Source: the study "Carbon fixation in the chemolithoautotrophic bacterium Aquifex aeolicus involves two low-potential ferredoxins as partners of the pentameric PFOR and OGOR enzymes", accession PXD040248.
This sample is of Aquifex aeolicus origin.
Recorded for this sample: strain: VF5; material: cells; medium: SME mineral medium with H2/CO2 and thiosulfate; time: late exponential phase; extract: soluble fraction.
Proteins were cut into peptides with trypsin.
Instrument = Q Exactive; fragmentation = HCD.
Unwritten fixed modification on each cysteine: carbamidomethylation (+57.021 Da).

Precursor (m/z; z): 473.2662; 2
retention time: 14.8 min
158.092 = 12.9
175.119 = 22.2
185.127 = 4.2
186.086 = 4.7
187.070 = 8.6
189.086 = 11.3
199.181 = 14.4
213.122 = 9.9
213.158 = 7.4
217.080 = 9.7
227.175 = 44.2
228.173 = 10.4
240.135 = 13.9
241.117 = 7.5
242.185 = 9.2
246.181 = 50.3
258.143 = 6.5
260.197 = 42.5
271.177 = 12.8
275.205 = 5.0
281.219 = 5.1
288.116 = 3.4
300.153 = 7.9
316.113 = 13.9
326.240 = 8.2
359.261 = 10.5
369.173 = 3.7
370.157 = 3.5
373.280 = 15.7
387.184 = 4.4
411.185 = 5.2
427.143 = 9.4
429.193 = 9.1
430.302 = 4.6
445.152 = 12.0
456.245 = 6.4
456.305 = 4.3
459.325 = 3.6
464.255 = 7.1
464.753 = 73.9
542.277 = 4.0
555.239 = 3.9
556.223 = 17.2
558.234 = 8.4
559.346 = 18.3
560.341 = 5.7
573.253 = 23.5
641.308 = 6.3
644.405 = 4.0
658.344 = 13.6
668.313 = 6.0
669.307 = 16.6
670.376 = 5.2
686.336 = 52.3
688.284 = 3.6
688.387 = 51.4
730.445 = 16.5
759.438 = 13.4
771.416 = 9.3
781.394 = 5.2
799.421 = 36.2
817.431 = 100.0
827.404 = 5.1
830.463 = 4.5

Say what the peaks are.
m/z 260.20: y2
m/z 373.28: y3
m/z 559.35: y5
m/z 688.39: y6
m/z 817.43: y7
m/z 258.14: b2
m/z 387.18: b3
m/z 573.25: b5
m/z 686.34: b6
m/z 799.42: b7
m/z 242.19: y2-H2O
m/z 670.38: y6-H2O
m/z 240.14: b2-H2O
m/z 241.12: b2-NH3
m/z 369.17: b3-H2O
m/z 370.16: b3-NH3
m/z 555.24: b5-H2O
m/z 556.22: b5-NH3
m/z 669.31: b6-NH3
m/z 658.34: a6
m/z 464.75: p-NH3^2+
m/z 187.07: internal EG
m/z 199.18: internal IL-CO
m/z 227.18: internal IL
m/z 300.15: internal GEI
m/z 316.11: internal EEG

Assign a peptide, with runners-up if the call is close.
{"KEEGEILK": "99%"}